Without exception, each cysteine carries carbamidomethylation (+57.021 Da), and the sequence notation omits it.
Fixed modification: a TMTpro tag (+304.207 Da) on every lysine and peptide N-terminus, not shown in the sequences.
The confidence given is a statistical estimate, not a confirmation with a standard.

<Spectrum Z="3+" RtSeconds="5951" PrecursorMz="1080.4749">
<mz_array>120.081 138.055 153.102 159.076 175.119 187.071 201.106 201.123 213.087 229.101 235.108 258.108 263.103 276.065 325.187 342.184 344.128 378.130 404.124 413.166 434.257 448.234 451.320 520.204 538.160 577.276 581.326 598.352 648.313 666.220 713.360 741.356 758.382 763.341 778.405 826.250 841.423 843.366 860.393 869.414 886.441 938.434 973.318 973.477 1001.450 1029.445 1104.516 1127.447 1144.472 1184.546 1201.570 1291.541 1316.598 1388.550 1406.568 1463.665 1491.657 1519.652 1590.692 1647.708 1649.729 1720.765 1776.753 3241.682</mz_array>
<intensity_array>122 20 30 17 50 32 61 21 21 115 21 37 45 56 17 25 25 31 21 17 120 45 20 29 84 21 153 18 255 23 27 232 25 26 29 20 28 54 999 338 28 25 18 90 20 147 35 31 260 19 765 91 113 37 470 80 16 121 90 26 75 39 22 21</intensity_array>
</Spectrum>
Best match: EFCQCDFDIAGEFDPMIPDAECLR (confidence 99%)
Chemical formula: C133[13C]7H208N32[15N]2O46S4; Bonds covered: 22 of 23; Residues the ladder does not order: C22-L23
Peak annotations:
175.119  y1
448.234  y3
577.276  y4
648.313  y5
763.341  y6
860.393  y7
973.477  y8
1104.516  y9
1201.570  y10
1316.598  y11
1463.665  y12
1649.729  y14
1720.765  y15
434.257  b1
581.326  b2
741.356  b3
869.414  b4
1029.445  b5
1144.472  b6
1291.541  b7
1406.568  b8
1519.652  b9
1590.692  b10
1647.708  b11
1776.753  b12
843.366  y7-NH3
1184.546  y10-NH3
1127.447  b6-NH3
1388.550  b8-H2O
713.360  a3
841.423  a4
1001.450  a5
1491.657  a9
159.076  internal GE-CO
187.071  internal GE
201.106  internal PM-CO
213.087  internal DP
229.101  internal PM
235.108  internal DF-CO
258.108  internal AGE
263.103  internal DF
276.065  internal CD
342.184  internal PMI
344.128  internal DPM
378.130  internal DFD
404.124  internal QCD
413.166  internal PDAE
538.160  internal CDFD
120.081  immonium F

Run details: This sample is of Rattus norvegicus origin. Recorded for this sample: material: hippocampus; time: young adult (8 weeks old at start); tmt mix: ethanol gavage and water gavage rats; fraction: 13. Protease: trypsin. Data were collected on Q Exactive HF.